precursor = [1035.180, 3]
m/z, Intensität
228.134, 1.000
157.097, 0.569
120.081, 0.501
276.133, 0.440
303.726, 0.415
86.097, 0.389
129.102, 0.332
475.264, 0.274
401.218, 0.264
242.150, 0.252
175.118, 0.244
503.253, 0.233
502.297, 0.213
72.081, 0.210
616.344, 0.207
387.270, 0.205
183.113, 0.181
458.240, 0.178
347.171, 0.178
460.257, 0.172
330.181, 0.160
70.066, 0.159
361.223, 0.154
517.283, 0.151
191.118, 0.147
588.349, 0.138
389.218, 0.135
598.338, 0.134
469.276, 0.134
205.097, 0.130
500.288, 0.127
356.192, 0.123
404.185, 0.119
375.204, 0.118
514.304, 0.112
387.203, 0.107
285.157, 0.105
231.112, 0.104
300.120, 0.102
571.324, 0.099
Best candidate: GVAFGALFPDSPDTMHQVGEFALVDDLVR [0.90]
Modified residues: none
Elemental formula: C140H211N35O43S
Calculated monoisotopic mass: 3102.5121 Da
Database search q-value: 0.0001
Source protein: Acetylornithine deacetylase/Succinyl-diaminopimelate desuccinylase or related deacylase (ArgE) (FTRO_0013150, A0A3F3H6M6)
Location: 426-454
Taxon: Fructobacillus tropaeoli
Order not fixed by the main ion series: G1-V2, G5-L7, F8-D25, L27-V28
Peak identities: {"175.118": "y1 +R", "387.270": "y3 +LV", "502.297": "y4 +D", "157.097": "b2 +GV", "228.134": "b3 +A", "375.204": "b4 +F", "616.344": "b7 +GAL", "598.338": "b7-H2O", "129.102": "a2", "588.349": "a7", "205.097": "int. FG", "242.150": "int. GAL", "276.133": "int. AFG", "285.157": "int. QVG", "300.120": "int. PDS", "347.171": "int. AFGA", "389.218": "int. FGAL", "70.066": "imm. P", "72.081": "imm. V", "86.097": "imm. L/I", "120.081": "imm. F"}

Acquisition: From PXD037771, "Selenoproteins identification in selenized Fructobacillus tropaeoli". Derived from Fructobacillus tropaeoli. The study examines how the lactic acid bacterium Fructobacillus tropaeoli CRL 2034 makes selenoproteins. Cells were grown with 0 or 5 ppm selenium, and their cell-free extracts were separated by size-exclusion chromatography with selenium detection by ICP-MS. The main selenium peak was then digested and analysed by shotgun proteomics. Experimental condition: strain: CRL 2034; material: cell-free extract; medium: MRSf; time: 24 h growth; extract: size-exclusion chromatography selenium peak fraction, trypsin digest. enzyme=trypsin. Precursors were fragmented using HCD; instrument: Q Exactive HF.